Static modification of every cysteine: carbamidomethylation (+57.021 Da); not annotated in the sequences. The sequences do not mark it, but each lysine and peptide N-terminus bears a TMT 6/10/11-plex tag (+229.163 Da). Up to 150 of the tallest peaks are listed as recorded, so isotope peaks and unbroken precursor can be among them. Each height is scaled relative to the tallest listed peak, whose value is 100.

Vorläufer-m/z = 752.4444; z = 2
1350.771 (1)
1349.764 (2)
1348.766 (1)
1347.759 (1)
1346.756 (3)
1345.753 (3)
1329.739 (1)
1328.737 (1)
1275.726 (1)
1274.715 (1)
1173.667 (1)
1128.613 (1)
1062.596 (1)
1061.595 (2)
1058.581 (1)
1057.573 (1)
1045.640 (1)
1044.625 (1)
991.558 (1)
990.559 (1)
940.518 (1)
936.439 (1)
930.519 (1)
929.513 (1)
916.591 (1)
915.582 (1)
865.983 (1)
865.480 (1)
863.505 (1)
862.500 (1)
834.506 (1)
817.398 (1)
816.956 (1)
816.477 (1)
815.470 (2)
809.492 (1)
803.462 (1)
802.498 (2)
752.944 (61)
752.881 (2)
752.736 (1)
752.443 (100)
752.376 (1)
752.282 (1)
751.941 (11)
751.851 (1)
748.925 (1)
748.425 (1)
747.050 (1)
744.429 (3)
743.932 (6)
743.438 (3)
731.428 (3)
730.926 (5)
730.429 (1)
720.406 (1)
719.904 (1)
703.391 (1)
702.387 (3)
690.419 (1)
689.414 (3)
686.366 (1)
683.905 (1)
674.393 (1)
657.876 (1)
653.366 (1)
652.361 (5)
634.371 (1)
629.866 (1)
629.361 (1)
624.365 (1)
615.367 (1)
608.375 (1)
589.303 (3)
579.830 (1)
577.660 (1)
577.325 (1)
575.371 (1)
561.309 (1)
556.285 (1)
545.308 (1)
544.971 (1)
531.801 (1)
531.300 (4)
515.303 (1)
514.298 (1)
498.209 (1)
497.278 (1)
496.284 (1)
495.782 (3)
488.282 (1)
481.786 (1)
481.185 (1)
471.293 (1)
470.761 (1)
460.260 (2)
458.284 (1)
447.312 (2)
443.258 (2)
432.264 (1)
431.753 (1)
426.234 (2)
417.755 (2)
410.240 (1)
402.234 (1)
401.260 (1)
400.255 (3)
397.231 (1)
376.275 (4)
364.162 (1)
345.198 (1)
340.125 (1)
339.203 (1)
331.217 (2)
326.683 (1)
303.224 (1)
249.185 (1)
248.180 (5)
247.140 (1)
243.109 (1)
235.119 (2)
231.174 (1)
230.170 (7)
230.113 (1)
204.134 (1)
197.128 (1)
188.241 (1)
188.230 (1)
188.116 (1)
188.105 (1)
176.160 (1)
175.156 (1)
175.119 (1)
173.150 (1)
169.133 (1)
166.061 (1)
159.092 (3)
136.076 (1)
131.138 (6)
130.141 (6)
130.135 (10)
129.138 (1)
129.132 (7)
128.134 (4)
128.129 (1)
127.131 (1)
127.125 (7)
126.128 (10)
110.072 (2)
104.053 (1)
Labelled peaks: 376.275 is y1+ +K | 447.312 is y2+ +A | 575.371 is y3+ +Q | 689.414 is y4+ +N | 802.498 is y5+ +L | 915.582 is y6+ +L | 1044.625 is y7+ +E | 1173.667 is y8+ +E | 331.217 is b1+ +T | 460.260 is b2+ +E | 589.303 is b3+ +E | 702.387 is b4+ +L | 815.470 is b5+ +L | 929.513 is b6+ +N | 1057.573 is b7+ +Q | 1128.613 is b8+ +A | 514.298 is y7-NH3++ | 303.224 is a1+ | 432.264 is a2+ | 561.309 is a3+ | 674.393 is a4+ | 743.438 is p-H2O++ | 743.932 is p-NH3++ | 752.443 is p++ | 230.170 is tag ion | 126.128 is tag reporter | 127.125 is tag reporter | 127.131 is tag reporter | 128.129 is tag reporter | 128.134 is tag reporter | 129.132 is tag reporter | 129.138 is tag reporter | 130.135 is tag reporter | 130.141 is tag reporter | 131.138 is tag reporter | 231.174 is tag ion iso1 | 690.419 is y4+ iso1 | 703.391 is b4+ iso1 | 744.429 is p-NH3++ iso1 | 752.944 is p++ iso1 | 816.477 is b5+ iso1 | 916.591 is y6+ iso1 | 930.519 is b6+ iso1 | 1058.581 is b7+ iso1
Best candidate: TEELLNQAK (confidence 99%)
Mods: only the fixed ones
Formula: C60[13C]8H116N14[15N]2O21
Precursor error: +2.2 ppm
Intensity explained: 68%
Neutral mass: 1502.874 Da
Order taken from the database: none

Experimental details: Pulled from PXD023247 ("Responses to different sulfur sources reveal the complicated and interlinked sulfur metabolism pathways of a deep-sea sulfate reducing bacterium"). The sample comes from Oceanidesulfovibrio marinus. Sample conditions: run type: fraction series; strain: CS1; material: cells. The protein sample was treated with trypsin for digestion. These are HCD spectra acquired on Q Exactive Plus.